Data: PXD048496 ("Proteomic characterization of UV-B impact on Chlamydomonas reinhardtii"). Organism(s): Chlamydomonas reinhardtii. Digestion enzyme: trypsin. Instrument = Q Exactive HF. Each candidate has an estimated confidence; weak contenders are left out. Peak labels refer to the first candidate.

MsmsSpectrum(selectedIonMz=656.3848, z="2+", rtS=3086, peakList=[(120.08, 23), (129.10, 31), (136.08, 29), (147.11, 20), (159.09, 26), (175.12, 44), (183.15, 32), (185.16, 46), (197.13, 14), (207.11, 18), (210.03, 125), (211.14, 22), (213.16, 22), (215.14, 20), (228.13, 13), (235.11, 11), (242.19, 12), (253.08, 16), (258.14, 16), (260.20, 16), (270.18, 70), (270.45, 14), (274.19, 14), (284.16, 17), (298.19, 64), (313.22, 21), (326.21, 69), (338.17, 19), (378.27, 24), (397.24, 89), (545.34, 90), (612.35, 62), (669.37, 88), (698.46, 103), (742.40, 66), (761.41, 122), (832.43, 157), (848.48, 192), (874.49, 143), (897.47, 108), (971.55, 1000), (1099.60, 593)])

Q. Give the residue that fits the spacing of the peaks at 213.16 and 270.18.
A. Here the gap is 57.02, a match for glycine (G) with its residue mass of 57.02.

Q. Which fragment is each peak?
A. y1+ +R (175.12), y2+ +V (274.19), y5+ +LSA (545.34), y7+ +TD (761.41), y8+ +L (874.49), y9+ +P (971.55), y11+ +GA (1099.60), b2+ +LV (213.16), b3+ +G (270.18), a2+ (185.16), a3+ (242.19), internal PL-CO (183.15), internal LT-H2O (197.13), internal PL (211.14), internal LT (215.14), internal VGA (228.13), internal SAV (258.14)

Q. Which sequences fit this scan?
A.
1. LVGAPLTDLSAVR: 0.99

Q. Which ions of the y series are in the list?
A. y1, y2, y5, y7, y8, y9 and y11.